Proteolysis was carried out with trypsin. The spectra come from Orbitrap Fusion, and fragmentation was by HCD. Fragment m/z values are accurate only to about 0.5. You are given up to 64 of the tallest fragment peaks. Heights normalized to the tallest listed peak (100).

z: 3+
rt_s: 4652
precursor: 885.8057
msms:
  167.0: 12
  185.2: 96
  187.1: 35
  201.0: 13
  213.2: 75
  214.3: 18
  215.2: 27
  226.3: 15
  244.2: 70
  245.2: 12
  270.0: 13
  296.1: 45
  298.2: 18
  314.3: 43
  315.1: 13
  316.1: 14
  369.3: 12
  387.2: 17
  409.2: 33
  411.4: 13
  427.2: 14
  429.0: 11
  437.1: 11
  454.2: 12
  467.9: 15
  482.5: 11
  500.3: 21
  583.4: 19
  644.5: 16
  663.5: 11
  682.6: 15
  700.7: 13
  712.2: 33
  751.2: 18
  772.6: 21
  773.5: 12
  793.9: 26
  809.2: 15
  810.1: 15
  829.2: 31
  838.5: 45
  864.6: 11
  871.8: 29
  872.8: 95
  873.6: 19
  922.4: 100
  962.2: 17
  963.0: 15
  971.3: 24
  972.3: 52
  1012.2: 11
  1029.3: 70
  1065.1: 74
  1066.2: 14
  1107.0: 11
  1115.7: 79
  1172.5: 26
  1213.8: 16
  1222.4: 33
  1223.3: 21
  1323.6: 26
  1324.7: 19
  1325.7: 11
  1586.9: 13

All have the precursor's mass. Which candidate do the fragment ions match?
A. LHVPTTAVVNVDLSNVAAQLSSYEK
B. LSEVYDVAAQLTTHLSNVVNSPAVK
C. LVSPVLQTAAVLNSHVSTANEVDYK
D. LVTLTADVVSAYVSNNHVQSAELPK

Choice D (LVTLTADVVSAYVSNNHVQSAELPK).

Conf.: 0.99
Assigned peaks: 922.4 is y_17^2+; 185.2 is a_2; 872.8 is y_16^2+; 213.2 is b_2; 244.2 is y_2; 1029.3 is y_19^2+; 314.3 is b_3; 1222.4 is y_23^2+; 712.2 is y_13^2+; 829.2 is y_15^2+; 871.8 is y_8; 1323.6 is y_12; 772.6 is y_7; 1324.7 is y_12 iso1; 644.5 is y_6; 226.3 is y_2-H2O; 427.2 is b_4; 773.5 is y_7 iso1